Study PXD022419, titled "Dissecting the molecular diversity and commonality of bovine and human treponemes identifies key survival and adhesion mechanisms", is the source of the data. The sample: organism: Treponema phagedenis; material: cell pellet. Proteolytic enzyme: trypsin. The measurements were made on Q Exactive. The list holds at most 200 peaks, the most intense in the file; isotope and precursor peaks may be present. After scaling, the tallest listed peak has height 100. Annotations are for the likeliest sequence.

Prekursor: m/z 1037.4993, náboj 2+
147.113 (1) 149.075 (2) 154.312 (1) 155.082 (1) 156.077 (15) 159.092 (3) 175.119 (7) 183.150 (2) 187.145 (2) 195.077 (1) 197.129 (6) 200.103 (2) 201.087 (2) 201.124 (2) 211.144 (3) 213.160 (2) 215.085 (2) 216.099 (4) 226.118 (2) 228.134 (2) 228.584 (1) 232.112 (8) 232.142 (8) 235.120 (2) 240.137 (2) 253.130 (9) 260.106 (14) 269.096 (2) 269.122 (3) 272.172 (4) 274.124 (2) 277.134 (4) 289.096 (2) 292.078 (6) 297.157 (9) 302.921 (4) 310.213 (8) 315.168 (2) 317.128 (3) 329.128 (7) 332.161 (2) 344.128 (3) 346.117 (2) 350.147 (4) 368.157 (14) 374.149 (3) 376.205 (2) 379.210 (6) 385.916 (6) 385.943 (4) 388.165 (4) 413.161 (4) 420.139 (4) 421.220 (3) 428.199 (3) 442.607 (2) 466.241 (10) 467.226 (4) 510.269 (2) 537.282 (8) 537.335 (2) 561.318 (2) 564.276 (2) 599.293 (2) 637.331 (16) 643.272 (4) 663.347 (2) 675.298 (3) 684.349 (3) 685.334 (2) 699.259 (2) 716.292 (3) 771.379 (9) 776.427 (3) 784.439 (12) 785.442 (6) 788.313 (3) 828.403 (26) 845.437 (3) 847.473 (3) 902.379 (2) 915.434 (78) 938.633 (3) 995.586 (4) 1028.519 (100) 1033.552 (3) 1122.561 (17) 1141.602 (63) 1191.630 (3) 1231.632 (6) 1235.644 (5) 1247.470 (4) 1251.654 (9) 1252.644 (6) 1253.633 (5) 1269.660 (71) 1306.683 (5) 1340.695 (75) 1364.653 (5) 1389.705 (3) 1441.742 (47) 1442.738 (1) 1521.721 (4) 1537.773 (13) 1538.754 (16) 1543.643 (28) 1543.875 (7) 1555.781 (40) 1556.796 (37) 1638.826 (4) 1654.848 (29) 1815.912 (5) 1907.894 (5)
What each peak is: y1 +R = 175.119; y2 +G = 232.142; y3 +F = 379.210; y4 +S = 466.241; y5 +A = 537.282; y6 +F = 684.349; y7 +S = 771.379; y8 +G = 828.403; y9 +S = 915.434; y10 +I = 1028.519; y11 +I = 1141.602; y12 +Q = 1269.660; y13 +A = 1340.695; y14 +T = 1441.742; y15 +N = 1555.781; y16 +V = 1654.848; b3 +GAM = 260.106; b4 +C[+57.0215] = 420.139; y12-H2O = 1251.654; y15-H2O = 1537.773; y15-NH3 = 1538.754; b7-H2O = 716.292; b8-NH3 = 788.313; a3 = 232.112; int AQ = 200.103; int IS = 201.124; int NT = 216.099; int MC[+57.0215] = 292.078; int VNT-H2O = 297.157; int VNT = 315.168; int C[+57.0215]VN = 374.149; y14+i = 1442.738; y15+i = 1556.796
First choice: GAMC[+57.0215]VNTAQIISGSFASFGR
Conf.: 99%
PTMs: carbamidomethylation on C4
Calculated monoisotopic mass: 2072.9772 Da
Matched intensity: 67%
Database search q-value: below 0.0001
Residues whose order the peaks leave open: G1-M3